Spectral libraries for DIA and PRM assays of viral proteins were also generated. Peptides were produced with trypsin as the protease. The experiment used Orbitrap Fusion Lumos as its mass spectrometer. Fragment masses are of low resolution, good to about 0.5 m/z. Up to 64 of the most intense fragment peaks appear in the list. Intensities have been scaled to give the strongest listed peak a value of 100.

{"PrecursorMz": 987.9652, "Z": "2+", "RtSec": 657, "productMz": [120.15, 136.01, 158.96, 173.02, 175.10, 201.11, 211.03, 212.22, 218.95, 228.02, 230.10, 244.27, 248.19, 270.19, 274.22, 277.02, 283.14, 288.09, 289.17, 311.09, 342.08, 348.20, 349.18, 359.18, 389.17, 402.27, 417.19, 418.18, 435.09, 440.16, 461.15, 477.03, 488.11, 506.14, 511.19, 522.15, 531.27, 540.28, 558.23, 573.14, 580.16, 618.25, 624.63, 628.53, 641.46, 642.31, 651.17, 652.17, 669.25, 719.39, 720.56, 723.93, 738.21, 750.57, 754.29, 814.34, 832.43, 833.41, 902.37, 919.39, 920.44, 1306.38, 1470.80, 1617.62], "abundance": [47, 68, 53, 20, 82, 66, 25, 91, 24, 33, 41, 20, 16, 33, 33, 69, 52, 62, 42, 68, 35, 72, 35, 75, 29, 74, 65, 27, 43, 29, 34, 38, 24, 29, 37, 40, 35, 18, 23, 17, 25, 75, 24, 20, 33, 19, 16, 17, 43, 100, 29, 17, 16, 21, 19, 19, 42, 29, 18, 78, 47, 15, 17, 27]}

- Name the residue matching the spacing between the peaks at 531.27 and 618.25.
  That is a gap of 86.98, so it matches serine (S) (residue mass 87.03).

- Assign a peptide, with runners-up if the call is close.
  ASAEFYVQC[Carbamidomethyl]SLTSEQVR, 0.99

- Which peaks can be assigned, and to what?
  * 120.15 = F immonium
* 136.01 = Y immonium
* 158.96 = b2
* 175.10 = y1
* 230.10 = b3
* 274.22 = y2
* 359.18 = b4
* 402.27 = y3
* 488.11 = b5-H2O
* 506.14 = b5
* 531.27 = y4
* 540.28 = y9 2+
* 618.25 = y5
* 651.17 = b6-H2O
* 669.25 = b6
* 719.39 = y6
* 720.56 = y6 iso1
* 814.34 = y7-H2O
* 832.43 = y7
* 902.37 = y8-NH3
* 919.39 = y8
* 920.44 = y8 iso1

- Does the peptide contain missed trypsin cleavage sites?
  No site was missed.

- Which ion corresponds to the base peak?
  m/z: 719.39 | Ion: y6 | Description: the last 6 residues (TSEQVR), charge 1+

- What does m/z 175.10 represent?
  You are looking at y1 at m/z 175.10, which corresponds to the last residue (R), charge 1+.